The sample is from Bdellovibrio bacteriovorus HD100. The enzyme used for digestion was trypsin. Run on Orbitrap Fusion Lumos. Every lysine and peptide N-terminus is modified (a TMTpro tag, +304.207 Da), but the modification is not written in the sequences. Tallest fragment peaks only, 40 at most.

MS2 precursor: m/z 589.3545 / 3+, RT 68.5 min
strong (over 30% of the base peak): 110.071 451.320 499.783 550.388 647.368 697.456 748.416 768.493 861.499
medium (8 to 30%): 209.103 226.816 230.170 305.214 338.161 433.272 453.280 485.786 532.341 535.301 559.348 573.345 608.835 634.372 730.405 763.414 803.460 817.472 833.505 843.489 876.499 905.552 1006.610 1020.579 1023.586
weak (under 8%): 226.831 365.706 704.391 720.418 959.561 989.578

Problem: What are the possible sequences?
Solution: GAVDTLHAFVK (0.99)

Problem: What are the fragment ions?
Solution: 451.32 [y1+]; 550.39 [y2+]; 697.46 [y3+]; 768.49 [y4+]; 905.55 [y5+]; 453.28 [y5++]; 433.27 [b2+]; 532.34 [b3+]; 647.37 [b4+]; 748.42 [b5+]; 861.50 [b6+]; 499.78 [b7++]; 535.30 [b8++]; 608.84 [b9++]; 730.41 [b5-H2O+]; 843.49 [b6-H2O+]; 720.42 [a5+]; 833.51 [a6+]; 209.10 [int HA]; 110.07 [H immonium]; 305.21 [whole tag]

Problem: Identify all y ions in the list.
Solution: y1, y2, y3, y4 and y5.

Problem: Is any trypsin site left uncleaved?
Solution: None.

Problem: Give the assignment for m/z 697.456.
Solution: The signal at m/z 697.456 corresponds to y3+, namely the last 3 residues (FVK), charge 1+.